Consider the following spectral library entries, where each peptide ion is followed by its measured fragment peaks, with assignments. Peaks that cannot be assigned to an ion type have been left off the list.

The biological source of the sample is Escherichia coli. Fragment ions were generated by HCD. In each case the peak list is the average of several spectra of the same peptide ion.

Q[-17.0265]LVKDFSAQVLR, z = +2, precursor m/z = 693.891
120.082 438 imm F
175.120 739 y1
197.130 100 a2
228.172 158 internal VK
288.205 116 y2
532.302 458 y9++
567.318 297 b5
586.372 136 y5
673.405 371 y6
820.473 575 y7
935.500 999 y8
1063.604 238 y9
Estimated confidence: confident

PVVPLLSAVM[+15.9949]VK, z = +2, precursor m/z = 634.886
129.102 268 y1-H2O
130.086 178 y1-NH3
147.113 270 y1
169.134 712 a2
197.128 999 b2
296.197 114 b3
324.228 85 internal PLL
482.298 80 internal PLLSA
586.357 75 y11++
650.350 82 y6
763.445 76 y7
909.576 158 y9-CH4SO
973.575 99 y9
Estimated confidence: confident